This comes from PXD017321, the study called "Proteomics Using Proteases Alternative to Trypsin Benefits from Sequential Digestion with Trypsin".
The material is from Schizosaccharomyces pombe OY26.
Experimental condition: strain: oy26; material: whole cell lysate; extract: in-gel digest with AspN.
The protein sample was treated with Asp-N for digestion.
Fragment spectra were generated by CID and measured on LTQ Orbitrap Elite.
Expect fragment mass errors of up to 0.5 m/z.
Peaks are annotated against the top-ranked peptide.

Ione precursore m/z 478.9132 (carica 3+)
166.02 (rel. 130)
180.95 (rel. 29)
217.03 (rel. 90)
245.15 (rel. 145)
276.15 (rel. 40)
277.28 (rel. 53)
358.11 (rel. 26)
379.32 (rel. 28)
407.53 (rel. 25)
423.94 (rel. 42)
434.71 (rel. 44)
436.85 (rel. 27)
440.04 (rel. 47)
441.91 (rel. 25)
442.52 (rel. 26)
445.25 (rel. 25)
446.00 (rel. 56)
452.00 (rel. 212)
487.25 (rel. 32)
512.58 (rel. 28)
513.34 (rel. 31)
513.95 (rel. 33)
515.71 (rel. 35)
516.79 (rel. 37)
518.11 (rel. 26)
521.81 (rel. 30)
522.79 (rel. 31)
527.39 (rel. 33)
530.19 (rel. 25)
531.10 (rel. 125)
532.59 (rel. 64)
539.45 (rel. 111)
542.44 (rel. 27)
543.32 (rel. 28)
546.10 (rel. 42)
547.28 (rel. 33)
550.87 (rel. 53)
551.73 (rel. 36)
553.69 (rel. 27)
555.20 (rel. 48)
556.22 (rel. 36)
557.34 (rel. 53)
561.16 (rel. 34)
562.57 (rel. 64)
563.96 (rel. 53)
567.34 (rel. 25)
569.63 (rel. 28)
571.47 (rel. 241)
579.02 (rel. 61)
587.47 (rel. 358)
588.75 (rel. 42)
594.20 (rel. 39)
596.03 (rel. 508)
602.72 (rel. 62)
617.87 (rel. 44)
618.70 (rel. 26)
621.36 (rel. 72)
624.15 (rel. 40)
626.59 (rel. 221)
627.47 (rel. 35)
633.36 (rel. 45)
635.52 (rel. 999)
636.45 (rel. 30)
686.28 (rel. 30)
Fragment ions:
166.02 y1+
217.03 a2+
245.15 b2+
358.11 b3+
487.25 b4+
539.45 y9++
571.47 b10++
596.03 y10++
626.59 b11-H2O++
635.52 b11++
686.28 b6+
Rank 1: DELEKAVRSIQM[Oxidation], probability 0.99
Mods: oxidation on M12
Formula: C59H103N17O22S
Monoisotopic mass: 1433.7184 Da
Intensity explained: 49%
Bonds covered: 6 of 11
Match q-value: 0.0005
Protein: Elongation factor 1-beta (tef5, O74173)
Position in protein: 145-156
Taxon: Schizosaccharomyces pombe
Observed mass: 1433.718 Da